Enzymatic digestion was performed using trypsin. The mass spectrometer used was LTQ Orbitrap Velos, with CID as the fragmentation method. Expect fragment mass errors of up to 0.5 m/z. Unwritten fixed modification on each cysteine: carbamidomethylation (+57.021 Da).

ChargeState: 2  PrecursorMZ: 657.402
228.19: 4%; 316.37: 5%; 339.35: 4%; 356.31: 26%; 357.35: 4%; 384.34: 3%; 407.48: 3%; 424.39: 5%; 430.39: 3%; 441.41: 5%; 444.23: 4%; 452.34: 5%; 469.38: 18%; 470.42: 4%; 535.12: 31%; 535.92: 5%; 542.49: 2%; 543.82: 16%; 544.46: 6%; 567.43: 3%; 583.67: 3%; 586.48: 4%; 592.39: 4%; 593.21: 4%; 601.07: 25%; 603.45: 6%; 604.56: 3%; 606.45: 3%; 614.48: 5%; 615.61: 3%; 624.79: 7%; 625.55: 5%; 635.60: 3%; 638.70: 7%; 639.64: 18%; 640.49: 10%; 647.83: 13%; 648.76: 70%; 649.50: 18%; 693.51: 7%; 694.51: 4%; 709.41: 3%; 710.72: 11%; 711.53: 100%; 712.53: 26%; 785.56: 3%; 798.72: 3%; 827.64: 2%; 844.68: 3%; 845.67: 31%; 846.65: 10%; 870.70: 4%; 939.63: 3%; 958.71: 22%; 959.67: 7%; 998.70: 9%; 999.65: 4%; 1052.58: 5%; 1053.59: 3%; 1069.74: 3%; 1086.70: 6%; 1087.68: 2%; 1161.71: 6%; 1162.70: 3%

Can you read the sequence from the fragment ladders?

A precursor at m/z 657.402 with charge 2+ means a neutral mass of 1312.789 Da.

y ladder, starting at 19.018 for water plus a proton, read from the C-terminus:
y2 316.37: +297.35 = tentatively C(+57.02) + H, order unknown
y3 444.23: +127.86 = K/Q
y5 614.48: +170.25 = tentatively A + V, or G + L/I, order unknown
y6 711.53: +97.05 = P
y 845.67: +134.14 = a gap of unknown composition
y 958.71: +113.04 = L/I
y 1086.70: +127.99 = K/Q
Delta (MH+ - last y): 227.10 = tentatively A + R, or K/Q + V, or L/I + N, order unknown

b-ion ladder, read starting at the N-terminus, from a single proton (1.007):
b2 228.19: +227.18 = tentatively A + R, or K/Q + V, or L/I + N, order unknown
b3 356.31: +128.12 = K/Q
b4 469.38: +113.07 = L/I
b 603.45: +134.07 = a gap of unknown composition
b 870.70: +267.25 = a gap of unknown composition
b 998.70: +128.00 = K/Q
b 1161.71: +163.01 = Y
Going from the last b ion to the whole peptide (MH+ minus water): 134.08 = a gap of unknown composition

From these steps alone: {227.18}(K/Q)L{134.07}P{170.25}(K/Q)Y{134.08}. Any L could be I.

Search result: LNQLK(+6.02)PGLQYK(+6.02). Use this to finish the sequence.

LN weighs 227.127, for the gap of 227.18.
K(+6.02) weighs 134.115, for the gap of 134.07.
GL weighs 170.106, for the gap of 170.25.
K(+6.02) weighs 134.115, for the gap of 134.08.
Its calculated mass is 1312.791 Da, and the precursor gives 1312.789.

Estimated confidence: high
Annotated peaks: 228.19 is b2; 316.37 is y2; 339.35 is b3-17; 356.31 is b3; 357.35 is b3 M+1; 441.41 is a4; 444.23 is y3; 452.34 is b4-17; 469.38 is b4; 470.42 is b4 M+1; 543.82 is y9^2; 586.48 is b5-17; 601.07 is y10^2; 603.45 is b5; 604.56 is b5 M+1; 614.48 is y5; 648.76 is p-18^2; 693.51 is y6-18; 711.53 is y6; 712.53 is y6 M+1; 827.64 is y7-18; 845.67 is y7; 846.65 is y7 M+1; 870.70 is b8; 958.71 is y8; 959.67 is y8 M+1; 998.70 is b9; 999.65 is b9 M+1; 1069.74 is y9-17; 1086.70 is y9; 1087.68 is y9 M+1; 1161.71 is b10; 1162.70 is b10 M+1